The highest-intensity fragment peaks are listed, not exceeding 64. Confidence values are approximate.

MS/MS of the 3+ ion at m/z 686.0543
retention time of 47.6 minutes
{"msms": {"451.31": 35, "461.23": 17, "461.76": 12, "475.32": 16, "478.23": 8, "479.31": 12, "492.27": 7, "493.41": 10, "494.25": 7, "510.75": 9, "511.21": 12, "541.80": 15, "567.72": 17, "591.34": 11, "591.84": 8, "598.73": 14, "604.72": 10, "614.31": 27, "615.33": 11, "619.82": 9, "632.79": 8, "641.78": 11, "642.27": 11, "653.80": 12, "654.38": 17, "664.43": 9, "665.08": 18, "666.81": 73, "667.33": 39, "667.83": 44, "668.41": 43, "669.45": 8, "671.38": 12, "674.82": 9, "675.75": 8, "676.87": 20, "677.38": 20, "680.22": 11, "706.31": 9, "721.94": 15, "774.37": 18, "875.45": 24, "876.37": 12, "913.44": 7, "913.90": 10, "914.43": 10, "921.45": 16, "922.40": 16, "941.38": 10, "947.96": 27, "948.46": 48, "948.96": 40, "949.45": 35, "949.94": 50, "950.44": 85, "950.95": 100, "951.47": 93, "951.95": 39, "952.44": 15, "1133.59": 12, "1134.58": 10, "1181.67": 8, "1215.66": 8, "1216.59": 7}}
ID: (+304.21)-GPRPLEQVTC(+57.02)YK(+304.21)
Confidence in the match: 90%
Modifications: a TMTpro tag on the N-terminus, carbamidomethylation on C10 and a TMTpro tag on K12 | Chemical formula: C79[13C]14H152N20[15N]4O25S | Calculated monoisotopic mass: 2055.1432 Da | Mass error: -1.0 ppm | Explained intensity: 13% | Backbone bonds with an ion: 5 of 11 | Protein: Cleavage and polyadenylation specificity factor subunit 4 (CPSF4, O95639) | Location: 236-247 | Taxon: Homo sapiens | Precursor neutral mass: 2055.141 Da
Annotation: {"451.31": "y1", "541.80": "b7²⁺", "591.34": "b8²⁺", "614.31": "y2", "632.79": "b9-H2O²⁺", "641.78": "b9²⁺", "680.22": "precursor-H2O³⁺", "774.37": "y3", "875.45": "y4", "876.37": "y4 13C", "1181.67": "b8"}

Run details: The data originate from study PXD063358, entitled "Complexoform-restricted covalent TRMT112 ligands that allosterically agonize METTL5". Material from Homo sapiens was analysed. Sample conditions: strain: Ramos; material: cells; extract: streptavidin enrichment of probe-labelled proteins (protein-directed ABPP); method: TMT multiplex, MS3, Orbitrap; multiplexed conditions: DMSO or competitors FWG-1A, FWG-1B, FWG-2A, FWG-2B (50 µM, 3 h) followed by alkyne probes FWG-3A, FWG-3B, FWG-4A, FWG-4B (10 µM, 1 h); fraction: 08. Digestion was done with trypsin. Ion dissociation was performed by CID. Fragment tolerance: 0.5 m/z.